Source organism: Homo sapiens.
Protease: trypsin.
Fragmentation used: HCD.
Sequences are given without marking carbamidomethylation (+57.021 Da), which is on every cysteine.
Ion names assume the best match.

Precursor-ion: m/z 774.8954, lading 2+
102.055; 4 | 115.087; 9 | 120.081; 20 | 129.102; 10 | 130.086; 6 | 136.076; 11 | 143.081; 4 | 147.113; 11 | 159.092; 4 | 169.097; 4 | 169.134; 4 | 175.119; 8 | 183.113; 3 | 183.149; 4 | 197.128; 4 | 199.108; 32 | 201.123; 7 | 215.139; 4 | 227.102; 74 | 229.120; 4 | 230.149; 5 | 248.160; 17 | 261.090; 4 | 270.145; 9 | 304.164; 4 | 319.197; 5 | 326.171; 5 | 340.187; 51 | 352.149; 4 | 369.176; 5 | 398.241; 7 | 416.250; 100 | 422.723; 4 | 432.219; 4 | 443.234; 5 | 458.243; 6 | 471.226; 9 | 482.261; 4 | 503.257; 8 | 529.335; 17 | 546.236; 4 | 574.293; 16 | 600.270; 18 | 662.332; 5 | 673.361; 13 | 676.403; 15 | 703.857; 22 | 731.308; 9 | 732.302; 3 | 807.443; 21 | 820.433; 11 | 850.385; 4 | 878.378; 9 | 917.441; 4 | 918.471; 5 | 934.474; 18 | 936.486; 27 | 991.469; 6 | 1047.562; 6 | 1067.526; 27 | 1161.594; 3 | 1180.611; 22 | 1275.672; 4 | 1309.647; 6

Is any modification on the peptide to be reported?
Reportable modification: yes; carbamylation on the N-terminus.

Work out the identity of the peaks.
y1+ +K 147.113 | y2+ +T 248.160 | y3+ +A 319.197 | y4+ +P 416.250 | y5+ +L 529.335 | y6+ +F 676.403 | y7+ +M 807.443 | y8+ +E 936.486 | y9+ +M 1067.526 | y10+ +L 1180.611 | y11+ +E 1309.647 | y12++ +P 703.857 | b1+ +(carb)-V 143.081 | b3+ +PE 369.176 | b4+ +L 482.261 | y1-H2O+ 129.102 | y1-NH3+ 130.086 | y2-H2O+ 230.149 | y4-H2O+ 398.241 | y8-H2O+ 918.471 | a1+ 115.087 | internal PA 169.097 | internal PE-CO 199.108 | internal PE 227.102 | internal ME 261.090 | internal PAT 270.145 | internal PEL 340.187 | internal PELM 471.226 | internal PELME 600.270 | internal PELMEM 731.308 | imm. E 102.055 | imm. F 120.081

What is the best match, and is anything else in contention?
(carb)-VPELMEMFLPATK
Confidence: 99%
Close rivals: none found